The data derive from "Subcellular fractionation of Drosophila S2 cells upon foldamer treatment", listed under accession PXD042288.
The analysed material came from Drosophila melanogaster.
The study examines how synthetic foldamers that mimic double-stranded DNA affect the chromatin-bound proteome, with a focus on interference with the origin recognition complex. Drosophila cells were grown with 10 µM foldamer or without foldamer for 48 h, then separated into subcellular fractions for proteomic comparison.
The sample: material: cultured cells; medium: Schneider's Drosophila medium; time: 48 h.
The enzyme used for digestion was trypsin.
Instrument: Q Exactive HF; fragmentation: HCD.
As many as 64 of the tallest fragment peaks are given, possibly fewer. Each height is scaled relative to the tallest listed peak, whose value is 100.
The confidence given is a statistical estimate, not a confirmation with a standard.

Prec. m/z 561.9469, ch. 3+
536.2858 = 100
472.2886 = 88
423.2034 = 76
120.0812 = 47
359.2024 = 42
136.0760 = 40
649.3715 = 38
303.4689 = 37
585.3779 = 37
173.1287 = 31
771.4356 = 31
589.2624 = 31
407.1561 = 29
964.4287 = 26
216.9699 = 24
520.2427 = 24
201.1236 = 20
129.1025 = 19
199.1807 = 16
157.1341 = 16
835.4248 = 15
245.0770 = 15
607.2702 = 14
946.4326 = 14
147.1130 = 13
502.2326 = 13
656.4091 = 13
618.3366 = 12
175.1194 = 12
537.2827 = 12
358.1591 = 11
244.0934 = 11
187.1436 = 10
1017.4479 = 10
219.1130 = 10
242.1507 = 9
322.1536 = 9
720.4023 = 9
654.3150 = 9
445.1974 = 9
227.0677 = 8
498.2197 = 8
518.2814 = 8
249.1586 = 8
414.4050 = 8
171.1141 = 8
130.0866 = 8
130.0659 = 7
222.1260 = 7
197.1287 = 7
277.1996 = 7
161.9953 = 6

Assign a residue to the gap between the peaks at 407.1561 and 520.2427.
The difference is 113.0866, which corresponds to leucine or isoleucine (L/I), residue mass 113.0841.

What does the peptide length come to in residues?
Number of residues: 14.

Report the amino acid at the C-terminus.
Arginine (R)

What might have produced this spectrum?
QDYISLEDALLTM(+15.99)R
Match confidence: near certain, 99%

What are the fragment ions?
imm. Y (136.0760); int(IS-CO) (173.1287); y1+ (175.1194); int(IS) (201.1236); b2-NH3+ (227.0677); b2+ (244.0934); int(ED) (245.0770); y2+ (322.1536); int(LED) (358.1591); y3-CH4SO+ (359.2024); b3+ (407.1561); y3+ (423.2034); y4-CH4SO+ (472.2886); b4-H2O+ (502.2326); y4-H2O+ (518.2814); b4+ (520.2427); y4+ (536.2858); b5-H2O+ (589.2624); b5+ (607.2702); y5+ (649.3715); y6-CH4SO+ (656.4091); y6+ (720.4023); y7-CH4SO+ (771.4356); y7+ (835.4248); b8+ (964.4287); b9-H2O+ (1017.4479)

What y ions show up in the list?
y1, y2, y3, y4, y5, y6 and y7.

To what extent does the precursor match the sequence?
Since the calculated m/z is 561.9468, the error works out to +0.2 ppm.

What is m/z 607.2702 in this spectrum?
m/z 607.2702 is identified as b5+, representing the first 5 residues (QDYIS), charge 1+.

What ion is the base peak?
The ion y4+ gives the peak at m/z 536.2858; it corresponds to the last 4 residues (LTMR), charge 1+.